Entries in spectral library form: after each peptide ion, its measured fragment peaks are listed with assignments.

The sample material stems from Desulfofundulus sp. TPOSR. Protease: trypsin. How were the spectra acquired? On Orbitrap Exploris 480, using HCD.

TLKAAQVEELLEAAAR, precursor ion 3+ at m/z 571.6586
136.076; 100%
517.275; 63% y5
456.295; 60%
569.380; 54%
630.359; 52% y6
129.103; 42%
110.072; 40%
755.312; 39%
595.858; 34%
364.163; 33%
388.232; 32% y4
1062.609; 32%
569.236; 31%
130.065; 26%
187.145; 26% a2
102.055; 24% Imm-E
773.939; 23%
531.808; 23%
765.435; 22%
773.321; 22%
970.525; 21% b9
872.481; 21% y8
652.399; 20%
159.093; 20%
613.371; 19% b6
709.912; 19%
175.119; 18% y1
706.442; 17%
743.451; 17% y7
272.174; 17%
353.723; 17%
215.140; 15% b2
875.482; 15%
357.177; 14% int. QVE
918.382; 13%
640.352; 13%
712.443; 13% b7
756.328; 13%
587.242; 13%
242.115; 12%
Confidence: near certain, 99%

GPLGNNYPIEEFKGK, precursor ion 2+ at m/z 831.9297
947.523; 100% y8
129.103; 85% y1-H2O
822.948; 66%
822.457; 45%
155.082; 38% b2
823.437; 37%
587.845; 32%
587.344; 29%
1395.699; 28% y12
1110.582; 28% y9
175.120; 28%
580.324; 28%
127.087; 25% a2
809.444; 25%
699.309; 21% b7-NH3
204.135; 16% y2
873.444; 16%
1224.622; 15% y10
744.397; 15% int. PIEEFK
536.243; 14% b6-NH3
479.300; 14% y4
737.389; 14% y6
1119.548; 13%
608.342; 13% y5
887.520; 12%
801.434; 12%
803.414; 12% y14++
544.377; 12%
543.379; 11%
183.149; 11%
1338.668; 11% y11
1508.781; 11% y13
1487.799; 11%
814.425; 11%
110.072; 10%
422.204; 10% b5-NH3
698.342; 10% y12++
682.287; 10%
716.341; 9% b7
394.211; 9%
Confidence: near certain, 99%

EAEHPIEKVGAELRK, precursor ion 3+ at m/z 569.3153
673.402; 100% y6
620.377; 88% y11++
563.312; 84% p-H2O+++
129.103; 51% y1-H2O
808.424; 34%
772.470; 33% y7
110.072; 33% Imm-H
157.134; 30%
735.336; 28%
449.179; 27% b4-H2O
953.410; 25%
788.360; 20% b7-H2O
386.740; 20% y7++
459.608; 19% y12+++
508.266; 19% b9-H2O++
467.191; 18% b4
922.469; 17%
520.614; 16%
187.145; 15%
545.317; 15%
421.184; 15%
806.372; 14% b7
934.469; 14% b8
688.909; 14% y12++
499.259; 12%
889.409; 12%
616.381; 12% y5
185.130; 12%
240.136; 12%
659.315; 11% b6-H2O
557.638; 11%
526.625; 11%
173.093; 11% a2
910.502; 10%
215.140; 10%
416.299; 10% y3
267.111; 10% int. EH
678.309; 10%
439.195; 10% a4
102.055; 10% a1
Confidence: near certain, 99%

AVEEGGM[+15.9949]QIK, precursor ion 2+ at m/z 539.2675
143.118; 100% a2
907.422; 56% y8
171.113; 53% b2
649.336; 52% y6
843.425; 31% y8-CH4SO
778.378; 31% y7
147.113; 15% y1
585.339; 15% y6-CH4SO
714.380; 14% y7-CH4SO
889.410; 11% y8-H2O
825.416; 10%
241.083; 10% int. EE-H2O
592.314; 9% y5
300.156; 8% b3
760.370; 6% y7-H2O
502.164; 6%
325.172; 6% y6++
475.208; 6%
259.093; 6% int. EE
761.398; 6%
102.055; 6% Imm-E
130.087; 5% y1-NH3
129.103; 5% y1-H2O
662.323; 5%
413.206; 5%
260.197; 4% y2
890.401; 4% y8-NH3
229.119; 4% int. VE
201.124; 4% int. VE-CO
231.098; 4% int. EE-CO
630.223; 4%
213.089; 4%
519.191; 4%
390.147; 4% int. GGM[+15.9949]Q
175.119; 4%
529.806; 4%
371.231; 3% y3-NH3
388.256; 3% y3
436.204; 3%
528.317; 3% y5-CH4SO
Confidence: near certain, 99%